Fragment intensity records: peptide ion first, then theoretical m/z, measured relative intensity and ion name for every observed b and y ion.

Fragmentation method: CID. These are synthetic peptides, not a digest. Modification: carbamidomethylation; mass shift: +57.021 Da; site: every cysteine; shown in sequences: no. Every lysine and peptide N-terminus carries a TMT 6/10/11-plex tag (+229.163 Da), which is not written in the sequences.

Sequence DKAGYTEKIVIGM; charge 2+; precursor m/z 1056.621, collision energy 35
345.197 3 b1
702.455 5 b2
773.492 4 b3
790.966 33 b8++
830.514 3 b4
847.508 60 b9++
884.526 51 y12++
889.574 8 y6
897.042 91 b10++
953.584 100 b11++
982.095 22 b12++
993.577 7 b5
1018.617 2 y7
1094.625 2 b6
1119.665 3 y8
1223.667 8 b7
1282.728 1 y9
1339.749 5 y10
1410.786 3 y11
1768.044 2 y12

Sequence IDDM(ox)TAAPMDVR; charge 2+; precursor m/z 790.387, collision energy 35
274.187 100 y2
458.281 27 b2
573.308 82 b3
617.308 9 y5
963.465 18 b7
1007.465 36 y9
1122.492 18 y10
1306.586 82 b10

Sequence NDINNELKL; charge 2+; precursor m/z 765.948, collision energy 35
344.213 11 b1
459.240 62 b2
480.290 1 y6++
489.360 17 y2
572.324 18 b3
594.345 2 y8++
602.444 34 y3
686.367 29 b4
700.401 100 b8++
731.486 14 y4
800.410 11 b5
845.529 12 y5
929.453 28 b6
959.572 25 y6
1042.537 16 b7
1072.656 41 y7
1187.683 9 y8

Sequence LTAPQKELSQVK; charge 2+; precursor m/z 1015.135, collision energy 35
343.254 16 b1
376.276 33 y1
444.302 28 b2
475.344 19 y2
515.339 33 b3
549.358 1 b6++
603.403 14 y3
612.392 2 b4
613.879 12 b7++
645.413 7 y7++
670.421 7 b8++
690.435 27 y4
709.443 2 y8++
713.937 7 b9++
740.450 8 b5
757.969 100 y9++
777.966 40 b10++
793.488 39 y10++
803.519 32 y5
827.501 34 b11++
844.011 66 y11++
932.561 23 y6
1097.708 15 b6
1226.751 35 b7
1289.819 14 y7
1339.835 22 b8
1417.878 3 y8
1426.867 10 b9
1514.931 89 y9
1554.926 21 b10
1585.968 18 y10
1653.994 29 b11
1687.015 22 y11